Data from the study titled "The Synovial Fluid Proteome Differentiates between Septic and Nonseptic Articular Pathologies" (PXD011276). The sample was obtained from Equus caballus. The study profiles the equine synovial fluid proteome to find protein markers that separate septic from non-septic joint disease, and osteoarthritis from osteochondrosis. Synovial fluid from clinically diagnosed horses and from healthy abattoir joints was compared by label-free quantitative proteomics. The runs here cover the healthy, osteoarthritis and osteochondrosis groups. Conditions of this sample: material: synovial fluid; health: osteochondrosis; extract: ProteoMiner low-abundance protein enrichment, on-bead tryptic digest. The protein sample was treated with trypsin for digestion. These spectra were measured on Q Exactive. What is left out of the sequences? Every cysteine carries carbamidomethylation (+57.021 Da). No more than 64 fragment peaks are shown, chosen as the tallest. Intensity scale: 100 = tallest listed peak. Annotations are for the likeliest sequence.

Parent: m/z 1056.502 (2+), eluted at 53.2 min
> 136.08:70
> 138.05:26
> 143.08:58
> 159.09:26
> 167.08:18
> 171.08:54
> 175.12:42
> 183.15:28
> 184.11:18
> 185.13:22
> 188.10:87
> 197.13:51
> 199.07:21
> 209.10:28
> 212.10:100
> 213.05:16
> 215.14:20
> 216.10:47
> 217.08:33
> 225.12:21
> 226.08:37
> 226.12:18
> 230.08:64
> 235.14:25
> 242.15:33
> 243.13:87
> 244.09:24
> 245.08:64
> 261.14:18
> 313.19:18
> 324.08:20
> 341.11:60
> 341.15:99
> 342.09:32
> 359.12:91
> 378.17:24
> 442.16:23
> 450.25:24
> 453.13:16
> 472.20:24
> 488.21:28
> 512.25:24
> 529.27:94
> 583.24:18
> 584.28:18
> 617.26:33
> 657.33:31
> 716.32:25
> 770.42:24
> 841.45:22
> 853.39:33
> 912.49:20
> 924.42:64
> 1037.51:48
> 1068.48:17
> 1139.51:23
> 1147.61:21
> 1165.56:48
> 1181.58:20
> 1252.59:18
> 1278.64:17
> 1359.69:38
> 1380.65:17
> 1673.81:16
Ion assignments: 261.14 -> y2 +EI, 1181.58 -> y10, 216.10 -> b2 +NT, 1068.48 -> b9, 1139.51 -> b10 +A, 1252.59 -> b11 +I, 1380.65 -> b12 +Q, 243.13 -> y2-18, 472.20 -> y4-18, 199.07 -> b2-17, 188.10 -> a2
ID: NTPNEFEVHAIQLENDEI
Posterior probability: 90%
Competing matches: nothing close
Calculated mass: 2110.9807 Da | Intensity explained: 17% | Bonds covered: 7 of 17 | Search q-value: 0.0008 | Source protein: Cell growth regulator with EF hand domain protein 1 (CGREF1, F6RYJ8) | Position in protein: 268-285